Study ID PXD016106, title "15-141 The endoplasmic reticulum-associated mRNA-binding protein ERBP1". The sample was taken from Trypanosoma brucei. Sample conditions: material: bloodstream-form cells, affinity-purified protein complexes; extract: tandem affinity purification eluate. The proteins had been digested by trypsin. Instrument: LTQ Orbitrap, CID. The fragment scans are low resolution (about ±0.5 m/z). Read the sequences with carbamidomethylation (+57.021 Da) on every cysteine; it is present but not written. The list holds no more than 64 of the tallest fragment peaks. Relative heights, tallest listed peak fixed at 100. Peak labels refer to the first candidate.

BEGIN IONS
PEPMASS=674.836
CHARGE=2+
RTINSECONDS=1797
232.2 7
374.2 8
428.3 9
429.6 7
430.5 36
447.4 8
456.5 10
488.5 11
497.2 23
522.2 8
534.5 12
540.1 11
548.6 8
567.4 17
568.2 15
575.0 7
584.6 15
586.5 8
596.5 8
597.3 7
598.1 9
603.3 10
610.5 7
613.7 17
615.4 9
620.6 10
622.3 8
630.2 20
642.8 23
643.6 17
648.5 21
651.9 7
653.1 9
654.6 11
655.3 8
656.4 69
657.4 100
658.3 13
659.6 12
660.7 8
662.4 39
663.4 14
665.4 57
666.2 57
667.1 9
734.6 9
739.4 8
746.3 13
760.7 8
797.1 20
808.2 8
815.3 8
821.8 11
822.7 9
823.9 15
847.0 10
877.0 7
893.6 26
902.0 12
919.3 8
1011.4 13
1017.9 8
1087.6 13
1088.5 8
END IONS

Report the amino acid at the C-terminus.
Residue: arginine (R).

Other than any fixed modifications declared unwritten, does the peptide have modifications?
No modification to report.

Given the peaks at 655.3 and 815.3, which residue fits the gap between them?
The observed gap, 160.0, agrees with the residue mass of cysteine (C) with carbamidomethylation, 160.0.

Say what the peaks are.
232.2 -> y2, 534.5 -> y5, 893.6 -> y8, 456.5 -> b5, 655.3 -> b7, 815.3 -> b8, 428.3 -> a5, 447.4 -> y4 or y8²⁺, 665.4 -> precursor-H2O²⁺

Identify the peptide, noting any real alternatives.
GVTVVAQCSSQGR
Estimated confidence: probable, 95%

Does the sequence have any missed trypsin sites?
Missed sites: 0.

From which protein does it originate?
Carbamoyl phosphate synthase arginine-specific large chain (Tb05.6E7.720, Q57U86), residues 1567 to 1579.

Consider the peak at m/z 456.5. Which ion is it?
Ion: b5. m/z: 456.5. Corresponds to the first 5 residues (GVTVV), charge 1+.

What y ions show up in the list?
y2, y5 and y8.